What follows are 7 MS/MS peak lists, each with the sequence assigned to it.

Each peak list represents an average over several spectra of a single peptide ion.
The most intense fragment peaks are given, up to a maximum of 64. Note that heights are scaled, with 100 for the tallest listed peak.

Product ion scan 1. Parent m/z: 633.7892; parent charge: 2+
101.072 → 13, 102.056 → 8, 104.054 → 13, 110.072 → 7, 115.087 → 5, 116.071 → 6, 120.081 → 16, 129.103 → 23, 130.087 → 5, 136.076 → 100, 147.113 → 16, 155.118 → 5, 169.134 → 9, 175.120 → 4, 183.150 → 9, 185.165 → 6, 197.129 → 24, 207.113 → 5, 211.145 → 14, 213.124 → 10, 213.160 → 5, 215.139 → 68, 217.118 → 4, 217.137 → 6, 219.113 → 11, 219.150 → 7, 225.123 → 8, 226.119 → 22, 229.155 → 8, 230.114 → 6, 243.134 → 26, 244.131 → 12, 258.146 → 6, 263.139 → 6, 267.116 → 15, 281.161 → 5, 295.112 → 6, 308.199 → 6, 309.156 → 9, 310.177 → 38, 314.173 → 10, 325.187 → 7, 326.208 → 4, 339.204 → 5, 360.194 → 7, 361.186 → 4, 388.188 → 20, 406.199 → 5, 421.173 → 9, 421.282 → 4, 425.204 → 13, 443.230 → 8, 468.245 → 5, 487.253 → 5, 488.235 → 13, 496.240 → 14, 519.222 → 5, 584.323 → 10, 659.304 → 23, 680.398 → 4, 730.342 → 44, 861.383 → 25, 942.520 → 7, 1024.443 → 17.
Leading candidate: ELYMAYADYK
Estimated probability: 0.99
Molecular formula: C59H83N11O18S; Protein: Lysine--tRNA ligase (lysS, P0A8N3)
Assigned peaks:
imm. Y: 136.076
a2: 215.139
y6: 730.342
y2: 310.177
b2: 243.134
y7: 861.383
y1-18: 129.103
y5: 659.304
b3-18: 388.188
y8: 1024.443
y1: 147.113
YM-28 internal: 267.116
y4: 496.240
imm. M: 104.054
y3: 425.204
AYAD internal: 421.173
a1: 102.056
b2-18: 225.123
YM internal: 295.112
b3: 406.199
y1-17: 130.087

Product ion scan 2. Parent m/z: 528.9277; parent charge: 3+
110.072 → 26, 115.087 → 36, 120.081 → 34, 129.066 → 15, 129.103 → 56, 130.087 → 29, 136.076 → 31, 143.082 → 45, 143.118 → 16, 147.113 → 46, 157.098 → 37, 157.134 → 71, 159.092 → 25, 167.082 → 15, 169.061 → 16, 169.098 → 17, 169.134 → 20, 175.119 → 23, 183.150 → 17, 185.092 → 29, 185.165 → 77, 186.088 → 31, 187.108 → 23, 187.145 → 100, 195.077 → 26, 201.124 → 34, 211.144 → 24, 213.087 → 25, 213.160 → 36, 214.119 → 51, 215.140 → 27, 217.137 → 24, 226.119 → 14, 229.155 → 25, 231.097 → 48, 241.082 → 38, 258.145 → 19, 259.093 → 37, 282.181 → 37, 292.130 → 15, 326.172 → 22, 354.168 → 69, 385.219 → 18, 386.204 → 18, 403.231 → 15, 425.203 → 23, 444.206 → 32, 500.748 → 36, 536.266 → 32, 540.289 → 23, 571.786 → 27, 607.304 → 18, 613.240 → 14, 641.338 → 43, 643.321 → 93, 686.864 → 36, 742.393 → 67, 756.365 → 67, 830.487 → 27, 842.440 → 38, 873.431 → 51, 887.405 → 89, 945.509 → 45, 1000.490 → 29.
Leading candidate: EELAAALMDTHQQK
Estimated probability: 0.99
Molecular formula: C66H109N19O24S
Assigned peaks:
y7: 887.405
b3-18: 354.168
y6: 756.365
y1-18: 129.103
AAA internal: 214.119
a2: 231.097
y1: 147.113
y5: 641.338
b2-18: 241.082
b2: 259.093
y8^2: 500.748
y9^2: 536.266
y7^2: 444.206
y1-17: 130.087
y8: 1000.490
y10^2: 571.786
imm. H: 110.072
y4: 540.289
b4-18: 425.203
y2-17: 258.145
y11^2: 607.304
y3-17: 386.204
y3-18: 385.219
y3: 403.231

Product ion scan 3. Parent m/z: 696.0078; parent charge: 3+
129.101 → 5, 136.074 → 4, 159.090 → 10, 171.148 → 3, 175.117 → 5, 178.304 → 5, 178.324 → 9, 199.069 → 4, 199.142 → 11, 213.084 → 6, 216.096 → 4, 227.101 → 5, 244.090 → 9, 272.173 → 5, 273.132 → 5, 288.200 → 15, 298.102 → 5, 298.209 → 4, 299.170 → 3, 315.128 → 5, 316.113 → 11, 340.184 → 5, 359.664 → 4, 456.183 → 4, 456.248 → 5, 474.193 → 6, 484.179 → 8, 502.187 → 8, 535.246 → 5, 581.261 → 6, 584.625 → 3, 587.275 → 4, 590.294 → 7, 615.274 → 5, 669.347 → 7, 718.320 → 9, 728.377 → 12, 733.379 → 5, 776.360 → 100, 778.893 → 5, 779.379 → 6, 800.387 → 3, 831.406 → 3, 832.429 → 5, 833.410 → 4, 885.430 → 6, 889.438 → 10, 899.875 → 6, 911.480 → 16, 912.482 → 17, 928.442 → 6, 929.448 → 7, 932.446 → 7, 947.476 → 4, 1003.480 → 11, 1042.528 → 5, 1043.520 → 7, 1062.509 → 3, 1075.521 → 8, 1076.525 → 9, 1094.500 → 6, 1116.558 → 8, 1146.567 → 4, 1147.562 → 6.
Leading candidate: ESTPDTPEIIATIHGEGYR
Estimated probability: 0.99
Molecular formula: C90H140N24O33; Protein: Aerobic respiration control protein ArcA (arcA, P0A9Q1)
Assigned peaks:
y13^2: 728.377
y9: 1003.480
y6: 718.320
y10: 1116.558
y8: 932.446
y16^3: 590.294
y5: 581.261
y1: 175.117
y14^2: 778.893
b2-18: 199.069
imm. Y: 136.074
y6^2: 359.664
y7: 831.406

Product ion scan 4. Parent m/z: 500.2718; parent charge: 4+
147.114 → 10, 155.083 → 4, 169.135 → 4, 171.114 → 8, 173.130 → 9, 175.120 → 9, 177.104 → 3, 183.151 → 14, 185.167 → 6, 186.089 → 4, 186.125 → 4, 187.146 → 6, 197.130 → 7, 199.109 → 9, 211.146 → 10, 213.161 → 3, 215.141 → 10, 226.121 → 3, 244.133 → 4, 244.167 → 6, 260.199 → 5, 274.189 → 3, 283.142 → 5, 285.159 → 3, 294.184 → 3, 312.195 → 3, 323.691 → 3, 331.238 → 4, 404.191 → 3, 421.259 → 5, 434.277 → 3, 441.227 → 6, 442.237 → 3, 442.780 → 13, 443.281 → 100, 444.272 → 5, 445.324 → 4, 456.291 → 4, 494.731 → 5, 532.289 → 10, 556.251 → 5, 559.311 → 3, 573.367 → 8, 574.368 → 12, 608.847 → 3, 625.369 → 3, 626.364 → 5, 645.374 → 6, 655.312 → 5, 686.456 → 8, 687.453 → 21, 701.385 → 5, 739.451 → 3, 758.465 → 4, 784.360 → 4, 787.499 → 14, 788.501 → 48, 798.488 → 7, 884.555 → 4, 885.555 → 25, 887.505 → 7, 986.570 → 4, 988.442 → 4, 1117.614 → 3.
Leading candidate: ELSLGKLGVLGFEVDHER
Estimated probability: 0.90
Molecular formula: C89H144N24O28; Protein: Acetate kinase (ackA, P0A6A3)
Assigned peaks:
a2: 215.141
y1: 175.120
b8: 798.488
y3: 441.227
y5: 655.312
y8^2: 494.731
y4: 556.251
y8: 988.442
y6: 784.360
y4^3: 186.089
y3 13C: 442.237

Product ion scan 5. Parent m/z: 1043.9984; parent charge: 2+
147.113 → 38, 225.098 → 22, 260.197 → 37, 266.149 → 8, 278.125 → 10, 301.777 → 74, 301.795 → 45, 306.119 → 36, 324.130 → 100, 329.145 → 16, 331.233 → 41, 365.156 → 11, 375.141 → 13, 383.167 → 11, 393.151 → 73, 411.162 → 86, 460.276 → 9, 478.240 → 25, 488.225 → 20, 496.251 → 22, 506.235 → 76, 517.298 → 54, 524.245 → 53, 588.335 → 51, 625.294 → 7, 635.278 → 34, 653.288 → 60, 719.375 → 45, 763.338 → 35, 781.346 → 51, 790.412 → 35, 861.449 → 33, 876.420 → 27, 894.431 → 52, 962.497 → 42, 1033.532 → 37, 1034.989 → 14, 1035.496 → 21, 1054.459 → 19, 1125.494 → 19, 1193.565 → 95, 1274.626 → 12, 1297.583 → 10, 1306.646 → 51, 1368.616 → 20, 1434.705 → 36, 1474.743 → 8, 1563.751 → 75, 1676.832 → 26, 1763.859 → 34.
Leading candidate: EGHSIEQLC[+57.0215]ATAAMAGEAIK
Estimated probability: 0.99
Molecular formula: C86H143N25O31S2; Protein: HTH-type transcriptional repressor BdcR (bdcR, P39334)
Assigned peaks:
b3: 324.130
y12: 1193.565
b4: 411.162
b5-18: 506.235
y15: 1563.751
b4-18: 393.151
b6: 653.288
y5: 517.298
b5: 524.245
b8: 894.431
y13: 1306.646
y6: 588.335
b7: 781.346
y7: 719.375
y10: 962.497
y3: 331.233
y1: 147.113
y11: 1033.532
y2: 260.197
y14: 1434.705
b3-18: 306.119
y8: 790.412
b7-18: 763.338
y17: 1763.859
b6-18: 635.278
y9: 861.449
b8-18: 876.420
y16: 1676.832
a5: 496.251
HS internal: 225.098
precursor-18^2 13C: 1035.496
b13: 1368.616
b9: 1054.459
b10: 1125.494
AGEA internal: 329.145
precursor-18^2: 1034.989
a4: 383.167
b12: 1297.583
y4: 460.276
a6: 625.294

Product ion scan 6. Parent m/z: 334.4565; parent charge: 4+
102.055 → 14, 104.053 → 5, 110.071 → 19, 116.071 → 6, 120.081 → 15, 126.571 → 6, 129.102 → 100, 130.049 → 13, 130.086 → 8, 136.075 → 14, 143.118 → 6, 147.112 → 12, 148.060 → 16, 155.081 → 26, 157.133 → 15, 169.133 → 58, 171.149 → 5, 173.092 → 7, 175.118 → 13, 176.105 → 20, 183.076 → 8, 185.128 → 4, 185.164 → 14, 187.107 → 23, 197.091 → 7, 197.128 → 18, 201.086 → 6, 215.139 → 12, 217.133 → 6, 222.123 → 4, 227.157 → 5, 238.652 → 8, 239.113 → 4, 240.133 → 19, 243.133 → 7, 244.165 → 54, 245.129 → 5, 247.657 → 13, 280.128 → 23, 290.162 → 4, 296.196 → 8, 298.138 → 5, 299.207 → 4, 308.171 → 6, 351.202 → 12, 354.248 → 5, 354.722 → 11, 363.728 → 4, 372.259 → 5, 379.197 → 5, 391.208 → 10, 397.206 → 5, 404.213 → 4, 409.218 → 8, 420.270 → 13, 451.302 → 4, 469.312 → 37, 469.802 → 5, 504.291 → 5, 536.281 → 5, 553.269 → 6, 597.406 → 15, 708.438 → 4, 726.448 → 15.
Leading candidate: EAPVVIEKPKPK
Estimated probability: 0.99
Molecular formula: C62H107N15O17; Protein: Protein TonB (tonB, P02929)
Assigned peaks:
y1-18: 129.102
y2: 244.165
y4: 469.312
b3-18: 280.128
y6: 726.448
y5: 597.406
a1: 102.055
y7^2: 420.270
y1: 147.112
y6-18^2: 354.722
y1-17: 130.086
PVV internal: 296.196
b2-18: 183.076
a2: 173.092
b2: 201.086
y3: 372.259
b4-18: 379.197
y8^2: 469.802
b4: 397.206
b3: 298.138
y3-18: 354.248
y6-18: 708.438
y4-18: 451.302
y6^2: 363.728
y5^2: 299.207

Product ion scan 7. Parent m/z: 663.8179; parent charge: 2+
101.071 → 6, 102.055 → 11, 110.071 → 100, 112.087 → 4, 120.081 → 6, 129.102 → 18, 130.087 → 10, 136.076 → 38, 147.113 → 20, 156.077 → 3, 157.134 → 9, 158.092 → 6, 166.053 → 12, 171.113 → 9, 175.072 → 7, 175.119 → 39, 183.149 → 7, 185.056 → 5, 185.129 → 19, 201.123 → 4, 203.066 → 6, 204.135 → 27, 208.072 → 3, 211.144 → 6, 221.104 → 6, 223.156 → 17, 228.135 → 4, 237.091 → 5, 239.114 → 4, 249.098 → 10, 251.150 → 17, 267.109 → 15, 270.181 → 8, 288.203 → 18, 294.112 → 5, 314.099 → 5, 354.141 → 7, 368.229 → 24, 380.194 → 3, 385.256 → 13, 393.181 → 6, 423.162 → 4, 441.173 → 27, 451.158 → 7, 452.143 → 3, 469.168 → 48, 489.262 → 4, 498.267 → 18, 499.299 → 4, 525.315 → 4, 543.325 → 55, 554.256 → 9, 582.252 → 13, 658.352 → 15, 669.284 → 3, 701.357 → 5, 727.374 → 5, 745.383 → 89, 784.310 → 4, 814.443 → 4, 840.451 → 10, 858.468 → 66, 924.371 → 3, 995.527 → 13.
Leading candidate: DSEHLSDGTPLR
Estimated probability: 0.99
Molecular formula: C54H87N17O22; Protein: Homocysteine S-methyltransferase (mmuM, Q47690)
Assigned peaks:
imm. H: 110.071
y7: 745.383
y8: 858.468
y5: 543.325
b4: 469.168
y1: 175.119
a4: 441.173
y3-17: 368.229
y2: 288.203
y9^2: 498.267
HL-28 internal: 223.156
HL internal: 251.150
y6: 658.352
EH internal: 267.109
y3: 385.256
b5: 582.252
y9: 995.527
imm. E: 102.055
EH-18 internal: 249.098
y8-18: 840.451
a5: 554.256
a2: 175.072
PL-28 internal: 183.149
SEH internal: 354.141
b4-18: 451.158
y1-17: 158.092
PL internal: 211.144
b2: 203.066
b3-18: 314.099
b2-18: 185.056
y7-18: 727.374
y9-18^2: 489.262
b7: 784.310
imm. R-17: 112.087
LS internal: 201.123
EH-28 internal: 239.114
y5-18: 525.315
b6: 669.284
b9-18: 924.371
EHL internal: 380.194

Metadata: Sample species: Escherichia coli. Fragmentation was carried out by HCD.